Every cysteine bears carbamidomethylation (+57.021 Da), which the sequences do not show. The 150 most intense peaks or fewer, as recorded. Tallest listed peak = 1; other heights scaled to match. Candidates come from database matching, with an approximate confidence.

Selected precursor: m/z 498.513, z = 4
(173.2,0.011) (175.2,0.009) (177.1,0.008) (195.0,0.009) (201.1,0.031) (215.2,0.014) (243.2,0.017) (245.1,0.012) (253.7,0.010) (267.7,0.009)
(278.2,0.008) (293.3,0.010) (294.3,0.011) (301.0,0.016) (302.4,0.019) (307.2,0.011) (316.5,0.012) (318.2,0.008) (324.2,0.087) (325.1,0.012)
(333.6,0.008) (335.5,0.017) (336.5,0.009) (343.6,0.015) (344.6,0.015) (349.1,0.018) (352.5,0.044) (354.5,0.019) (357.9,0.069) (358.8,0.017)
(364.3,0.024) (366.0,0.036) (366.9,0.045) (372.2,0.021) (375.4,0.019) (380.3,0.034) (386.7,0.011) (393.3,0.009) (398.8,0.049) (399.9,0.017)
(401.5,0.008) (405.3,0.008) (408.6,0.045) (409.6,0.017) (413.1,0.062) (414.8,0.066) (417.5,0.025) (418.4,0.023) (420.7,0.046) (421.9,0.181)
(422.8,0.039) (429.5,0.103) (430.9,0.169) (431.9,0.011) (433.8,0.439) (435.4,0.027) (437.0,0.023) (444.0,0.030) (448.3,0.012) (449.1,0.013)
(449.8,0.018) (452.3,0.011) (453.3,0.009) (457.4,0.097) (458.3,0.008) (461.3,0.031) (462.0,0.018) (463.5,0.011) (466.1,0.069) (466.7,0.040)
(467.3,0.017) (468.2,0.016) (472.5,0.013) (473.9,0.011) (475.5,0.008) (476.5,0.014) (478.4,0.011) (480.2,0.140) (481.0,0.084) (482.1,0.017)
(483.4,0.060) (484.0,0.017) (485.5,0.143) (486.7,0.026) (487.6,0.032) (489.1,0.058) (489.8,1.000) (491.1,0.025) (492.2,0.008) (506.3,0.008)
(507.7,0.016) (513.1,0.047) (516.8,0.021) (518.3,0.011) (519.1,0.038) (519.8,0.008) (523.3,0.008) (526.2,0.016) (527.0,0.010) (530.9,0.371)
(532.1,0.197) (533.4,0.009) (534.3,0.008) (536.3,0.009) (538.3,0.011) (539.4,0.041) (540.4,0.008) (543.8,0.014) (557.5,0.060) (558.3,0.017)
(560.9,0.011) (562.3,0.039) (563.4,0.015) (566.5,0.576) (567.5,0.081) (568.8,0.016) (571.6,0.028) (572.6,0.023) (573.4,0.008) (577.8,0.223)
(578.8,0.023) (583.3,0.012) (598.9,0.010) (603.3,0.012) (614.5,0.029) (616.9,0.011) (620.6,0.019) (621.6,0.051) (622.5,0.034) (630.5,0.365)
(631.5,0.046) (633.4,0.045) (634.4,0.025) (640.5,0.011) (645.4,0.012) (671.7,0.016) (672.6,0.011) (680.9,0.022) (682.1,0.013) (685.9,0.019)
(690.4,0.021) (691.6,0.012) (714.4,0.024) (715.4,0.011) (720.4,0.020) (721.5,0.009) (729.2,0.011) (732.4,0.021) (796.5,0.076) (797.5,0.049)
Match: LEHGPPTQATVTREDAIR
Certainty: 99%
Alternative assignments: n/a
Modifications: none
Intensity explained: 29%
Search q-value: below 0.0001
Neutral mass: 1990.023 Da
Residues whose order the peaks leave open: L1-T7, Q8-A9, V11-R18
Fragment ions:
- 566.5: y(10)^2+ or b(11)^2+
- 530.9: y(9)^2+
- 630.5: y(11)^2+
- 577.8: y(16)-18^3+
- 421.9: b(8)-18^2+ or y(7)-18^2+
- 430.9: b(8)^2+ or y(7)^2+
- 480.2: y(8)^2+
- 732.4: b(7)

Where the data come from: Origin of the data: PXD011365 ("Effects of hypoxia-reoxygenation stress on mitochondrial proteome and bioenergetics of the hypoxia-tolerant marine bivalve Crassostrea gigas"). The biological source of the sample is Magallana gigas. Sample details: material: gill mitochondria; extract: phosphoprotein-enriched mitochondrial proteins. The digesting enzyme was trypsin. Fragment tolerance: 0.5 m/z.